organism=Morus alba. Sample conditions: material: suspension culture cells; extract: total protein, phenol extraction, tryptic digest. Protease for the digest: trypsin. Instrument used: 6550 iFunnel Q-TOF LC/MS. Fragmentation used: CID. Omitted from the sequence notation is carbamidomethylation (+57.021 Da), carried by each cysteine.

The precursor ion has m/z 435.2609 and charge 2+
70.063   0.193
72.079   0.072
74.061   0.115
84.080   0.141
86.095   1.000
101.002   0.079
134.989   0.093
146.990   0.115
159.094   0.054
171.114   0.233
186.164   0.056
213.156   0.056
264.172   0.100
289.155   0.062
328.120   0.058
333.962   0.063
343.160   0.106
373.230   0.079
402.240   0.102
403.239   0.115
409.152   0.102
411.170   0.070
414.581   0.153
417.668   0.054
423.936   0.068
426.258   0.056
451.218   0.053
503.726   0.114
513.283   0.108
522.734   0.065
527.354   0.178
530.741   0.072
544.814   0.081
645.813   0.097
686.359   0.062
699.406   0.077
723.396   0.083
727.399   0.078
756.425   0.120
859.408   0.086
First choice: LGGDPIIGK, high
Monoisotopic mass: 868.5018 Da; Intensity explained: 47%; From protein: Folic acid synthesis protein fol1 (L484_026448, W9QNY5); Observed mass: 868.507 Da; Order not fixed by the main ion series: G3-D4, P5-G8
Labelled peaks: y5 = 527.354 | y7 = 699.406 | y8 = 756.425 | b2 = 171.114 | b4 = 343.160 | b8 = 723.396 | precursor-H2O 2+ = 426.258 | imm(P) = 70.063 | imm(K-NH3) = 84.080 | imm(L/I) = 86.095